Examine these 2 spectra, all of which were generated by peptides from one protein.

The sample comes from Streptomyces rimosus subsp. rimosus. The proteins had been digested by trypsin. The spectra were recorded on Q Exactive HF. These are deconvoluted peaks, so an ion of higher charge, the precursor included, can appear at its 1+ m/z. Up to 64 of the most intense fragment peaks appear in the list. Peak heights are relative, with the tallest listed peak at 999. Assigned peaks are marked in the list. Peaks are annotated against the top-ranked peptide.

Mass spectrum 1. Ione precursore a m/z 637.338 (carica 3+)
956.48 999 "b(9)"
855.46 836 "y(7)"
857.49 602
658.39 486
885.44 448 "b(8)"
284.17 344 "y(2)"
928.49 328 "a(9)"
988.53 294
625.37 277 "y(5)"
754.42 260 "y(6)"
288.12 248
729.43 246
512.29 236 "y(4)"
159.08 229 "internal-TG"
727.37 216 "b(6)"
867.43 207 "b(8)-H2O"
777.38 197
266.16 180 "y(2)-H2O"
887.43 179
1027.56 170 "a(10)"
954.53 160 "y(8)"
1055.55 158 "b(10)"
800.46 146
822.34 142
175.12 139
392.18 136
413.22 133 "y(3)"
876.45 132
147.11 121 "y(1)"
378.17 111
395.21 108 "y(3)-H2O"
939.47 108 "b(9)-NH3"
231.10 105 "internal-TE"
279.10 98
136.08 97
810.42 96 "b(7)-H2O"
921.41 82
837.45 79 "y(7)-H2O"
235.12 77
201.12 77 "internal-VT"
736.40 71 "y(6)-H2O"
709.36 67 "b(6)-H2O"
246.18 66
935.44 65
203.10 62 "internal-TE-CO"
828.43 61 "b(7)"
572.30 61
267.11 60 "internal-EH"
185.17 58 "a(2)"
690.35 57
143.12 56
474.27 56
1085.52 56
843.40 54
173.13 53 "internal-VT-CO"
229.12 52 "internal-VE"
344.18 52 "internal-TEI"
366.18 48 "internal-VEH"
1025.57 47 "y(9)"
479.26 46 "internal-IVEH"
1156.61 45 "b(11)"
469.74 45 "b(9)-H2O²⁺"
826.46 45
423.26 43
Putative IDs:
* IVRDENTGAVTEIVEHK (firm)

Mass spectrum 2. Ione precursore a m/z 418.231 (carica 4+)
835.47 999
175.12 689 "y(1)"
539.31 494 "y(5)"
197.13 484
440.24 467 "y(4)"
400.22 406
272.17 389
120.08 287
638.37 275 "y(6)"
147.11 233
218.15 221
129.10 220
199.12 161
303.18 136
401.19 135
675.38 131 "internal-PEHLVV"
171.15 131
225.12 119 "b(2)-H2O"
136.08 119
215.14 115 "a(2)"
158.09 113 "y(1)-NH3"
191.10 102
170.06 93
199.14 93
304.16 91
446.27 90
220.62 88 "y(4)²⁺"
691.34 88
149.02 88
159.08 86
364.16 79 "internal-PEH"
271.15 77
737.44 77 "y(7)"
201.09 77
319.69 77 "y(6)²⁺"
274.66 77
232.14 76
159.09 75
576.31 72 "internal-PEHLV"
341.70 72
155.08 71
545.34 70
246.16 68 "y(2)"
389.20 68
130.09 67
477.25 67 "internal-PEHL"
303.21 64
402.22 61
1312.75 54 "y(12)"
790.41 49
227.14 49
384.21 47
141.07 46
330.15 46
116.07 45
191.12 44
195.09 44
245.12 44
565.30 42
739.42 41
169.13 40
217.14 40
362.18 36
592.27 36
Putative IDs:
* ELDPEHLVVVVGHAR (good)

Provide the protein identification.
Bifunctional protein GlmU (glmU, A0ABY3ZA39).

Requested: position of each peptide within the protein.
ELDPEHLVVVVGHAR (46-60), IVRDENTGAVTEIVEHK (152-168).

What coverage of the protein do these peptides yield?
Residue count: 32 covered of 485 total (7%).